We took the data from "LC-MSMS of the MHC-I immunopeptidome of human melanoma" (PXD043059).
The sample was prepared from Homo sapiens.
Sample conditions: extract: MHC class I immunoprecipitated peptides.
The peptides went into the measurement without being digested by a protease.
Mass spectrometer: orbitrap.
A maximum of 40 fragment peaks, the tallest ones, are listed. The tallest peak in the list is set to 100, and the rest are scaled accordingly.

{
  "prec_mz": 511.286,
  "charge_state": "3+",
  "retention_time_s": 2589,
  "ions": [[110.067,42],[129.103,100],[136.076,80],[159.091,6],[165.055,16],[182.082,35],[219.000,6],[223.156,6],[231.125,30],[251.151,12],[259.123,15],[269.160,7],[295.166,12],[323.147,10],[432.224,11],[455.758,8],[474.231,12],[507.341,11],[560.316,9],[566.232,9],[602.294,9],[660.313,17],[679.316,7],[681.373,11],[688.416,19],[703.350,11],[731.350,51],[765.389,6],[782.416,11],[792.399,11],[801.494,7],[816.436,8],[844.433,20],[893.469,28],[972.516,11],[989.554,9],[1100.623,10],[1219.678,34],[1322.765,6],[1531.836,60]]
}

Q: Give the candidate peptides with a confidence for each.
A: STREWAIKKHLY, 99%

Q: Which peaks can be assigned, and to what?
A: 136.076 is Imm-Y | 159.091 is Imm-W | 182.082 is y1 | 223.156 is internal HL-CO | 251.151 is internal HL | 295.166 is y2 | 432.224 is y3 | 474.231 is b4 | 507.341 is internal IKKH | 560.316 is y4 | 660.313 is b5 | 688.416 is y5 | 703.350 is a6 | 731.350 is b6 | 801.494 is y6 | 816.436 is a7 | 844.433 is b7 | 972.516 is b8 | 1100.623 is b9 | 1219.678 is b10-H2O | 1531.836 is prec

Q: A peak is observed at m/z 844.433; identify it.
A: m/z 844.433 is b7: the first 7 residues (STREWAI), charge 1+.

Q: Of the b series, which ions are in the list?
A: b4, b5, b6, b7, b8 and b9.

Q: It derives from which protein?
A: Large ribosomal subunit protein uL18m (MRPL18, Q9H0U6), residues 106 to 117.

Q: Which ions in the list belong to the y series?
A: y1, y2, y3, y4, y5 and y6.